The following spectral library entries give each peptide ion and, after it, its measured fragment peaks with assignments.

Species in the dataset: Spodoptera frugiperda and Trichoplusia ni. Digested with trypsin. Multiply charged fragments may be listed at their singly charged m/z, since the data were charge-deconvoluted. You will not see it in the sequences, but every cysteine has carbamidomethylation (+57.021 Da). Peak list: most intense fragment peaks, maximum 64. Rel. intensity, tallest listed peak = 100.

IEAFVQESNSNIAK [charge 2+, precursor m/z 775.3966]
120.081 ... 10 [immonium F]
123.572 ... 5
126.876 ... 4
129.102 ... 6 [y1-H2O]
129.279 ... 4
147.113 ... 7 [y1]
148.339 ... 5
166.289 ... 6
191.119 ... 12 [internal-AF-CO]
199.525 ... 6
215.140 ... 46 [a2]
219.114 ... 20 [internal-AF]
228.135 ... 9 [internal-VQ]
243.134 ... 97 [b2]
258.109 ... 7 [internal-QE]
273.612 ... 6
293.687 ... 7
314.172 ... 68 [b3]
348.157 ... 7 [internal-EAF]
413.889 ... 7
433.248 ... 24
447.219 ... 9
532.308 ... 12 [y5]
733.385 ... 45 [y7]
756.325 ... 7
858.440 ... 8
862.426 ... 54 [y8]
955.433 ... 8
972.472 ... 8 [y9-H2O]
973.467 ... 69 [y9-NH3]
990.485 ... 100 [y9]
1089.549 ... 88 [y10]
1236.613 ... 26 [y11]
1307.670 ... 48 [y12]
Match probability: 0.99

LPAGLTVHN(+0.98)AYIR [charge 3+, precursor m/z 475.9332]
120.080 ... 2
141.102 ... 10 [internal-PA-CO]
143.117 ... 2 [internal-GL-CO]
156.076 ... 1
169.097 ... 9 [internal-PA]
171.112 ... 2 [internal-GL]
173.128 ... 1
175.119 ... 7 [y1]
183.149 ... 7 [a2]
191.117 ... 3
211.143 ... 6 [b2]
219.112 ... 1
226.119 ... 7 [internal-PAG]
242.149 ... 3 [internal-AGL]
253.093 ... 2 [internal-HN(+0.98)]
254.149 ... 3 [internal-GLT-H2O]
271.176 ... 1 [y2-NH3]
272.161 ... 5 [internal-GLT]
288.203 ... 1 [y2]
311.209 ... 6 [a4]
325.187 ... 6
338.691 ... 6
339.202 ... 7 [b4]
343.197 ... 4 [internal-AGLT]
347.697 ... 5
353.218 ... 2
378.693 ... 2
422.239 ... 7
424.254 ... 3
440.250 ... 5 [internal-PAGLT]
451.264 ... 4 [y3]
508.285 ... 1
521.307 ... 6
522.304 ... 41 [y4]
538.295 ... 1
539.319 ... 5 [internal-PAGLTV]
551.328 ... 2
579.320 ... 3
591.322 ... 7
613.330 ... 1
619.315 ... 4
620.307 ... 4 [y5-NH3]
623.315 ... 3
632.379 ... 3
637.331 ... 60 [y5]
647.848 ... 2 [y12-H2O^2]
651.383 ... 1
676.374 ... 1
694.355 ... 6
731.451 ... 3
774.389 ... 83 [y6]
780.409 ... 1
791.406 ... 10
873.460 ... 23 [y7]
974.504 ... 36 [y8]
1087.593 ... 5 [y9]
1126.600 ... 5 [y10-H2O]
1144.610 ... 49 [y10]
1197.632 ... 5 [y11-H2O]
1215.648 ... 83 [y11]
1294.688 ... 2 [y12-H2O]
1312.700 ... 100 [y12]
Match probability: 0.99

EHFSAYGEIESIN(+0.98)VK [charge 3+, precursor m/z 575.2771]
120.081 ... 7 [immonium F]
129.102 ... 13 [y1-H2O]
130.086 ... 7 [y1-NH3]
136.076 ... 38 [immonium Y]
147.113 ... 22 [y1]
173.128 ... 4
175.120 ... 3
178.212 ... 4
187.072 ... 18 [internal-GE]
187.108 ... 7
195.087 ... 4
197.129 ... 6
215.139 ... 4 [internal-EI-CO]
243.134 ... 10 [internal-EI]
246.181 ... 75 [y2]
249.099 ... 9 [b2-H2O]
254.150 ... 3
267.109 ... 20 [b2]
287.100 ... 4
312.156 ... 3 [internal-IES-H2O]
324.132 ... 7
330.166 ... 2 [internal-IES]
361.209 ... 56 [y3]
396.165 ... 3 [b3-H2O]
402.230 ... 4 [y7^2]
414.177 ... 19 [b3]
445.194 ... 9 [internal-ESIN(+0.98)]
453.186 ... 3
465.189 ... 4
474.295 ... 9 [y4]
483.202 ... 10 [b4-H2O]
501.211 ... 12 [b4]
526.244 ... 4
536.226 ... 11
544.256 ... 3 [a5]
554.236 ... 38 [b5-H2O]
561.324 ... 48 [y5]
566.307 ... 4
572.248 ... 28 [b5]
628.363 ... 3
672.357 ... 10 [y6-H2O]
690.370 ... 94 [y6]
707.317 ... 8 [a6]
717.294 ... 4 [b6-H2O]
727.423 ... 3
735.310 ... 35 [b6]
752.360 ... 7
774.320 ... 9 [b7-H2O]
792.334 ... 47 [b7]
803.453 ... 38 [y7]
826.487 ... 3
865.442 ... 4
893.385 ... 13 [a8]
903.362 ... 16 [b8-H2O]
906.385 ... 8
914.484 ... 3 [y8-H2O]
921.375 ... 100 [b8]
955.534 ... 4
971.513 ... 3 [y9-H2O]
989.527 ... 4 [y9]
990.526 ... 4 [y9 13C]
1012.554 ... 24
1034.475 ... 4
1149.634 ... 36
Match probability: 0.99